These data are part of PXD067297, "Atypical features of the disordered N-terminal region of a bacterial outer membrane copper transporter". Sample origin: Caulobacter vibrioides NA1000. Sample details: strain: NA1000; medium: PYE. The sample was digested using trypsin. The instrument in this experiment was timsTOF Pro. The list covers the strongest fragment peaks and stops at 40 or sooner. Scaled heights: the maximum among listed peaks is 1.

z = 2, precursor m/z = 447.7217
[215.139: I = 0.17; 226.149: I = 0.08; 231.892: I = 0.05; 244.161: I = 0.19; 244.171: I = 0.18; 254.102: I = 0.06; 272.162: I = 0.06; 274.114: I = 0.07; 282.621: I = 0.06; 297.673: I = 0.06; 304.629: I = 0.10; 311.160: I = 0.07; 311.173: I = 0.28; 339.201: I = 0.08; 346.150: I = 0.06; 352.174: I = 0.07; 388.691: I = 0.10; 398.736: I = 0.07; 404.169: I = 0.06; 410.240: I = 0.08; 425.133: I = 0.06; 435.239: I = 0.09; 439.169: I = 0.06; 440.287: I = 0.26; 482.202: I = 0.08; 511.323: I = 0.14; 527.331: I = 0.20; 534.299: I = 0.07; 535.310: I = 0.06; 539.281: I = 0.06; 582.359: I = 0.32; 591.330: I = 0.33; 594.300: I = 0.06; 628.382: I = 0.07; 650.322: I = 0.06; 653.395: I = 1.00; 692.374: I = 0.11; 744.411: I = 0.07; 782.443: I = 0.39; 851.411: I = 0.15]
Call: DSTGVM[Oxidation]IR
Certainty: highly likely, 90%
Chemical formula: C35H63N11O14S; Share of listed intensity explained: 16%; Bonds covered: 4 of 7; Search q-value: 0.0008; Protein match: TonB-dependent receptor (CCNA_00858, A0A0H3C6P3); Residues: 299-306
What each peak is: 435.239: y3 | 527.331: y5-CH4SO | 534.299: y4 | 591.330: y5 | 628.382: y6-CH4SO | 692.374: y6
Likely co-fragmented peptide: LEAAAPVPK/2 at m/z 448.26, with 440.287: y4 | 511.323: y5 | 582.359: y6 | 653.395: y7 | 782.443: y8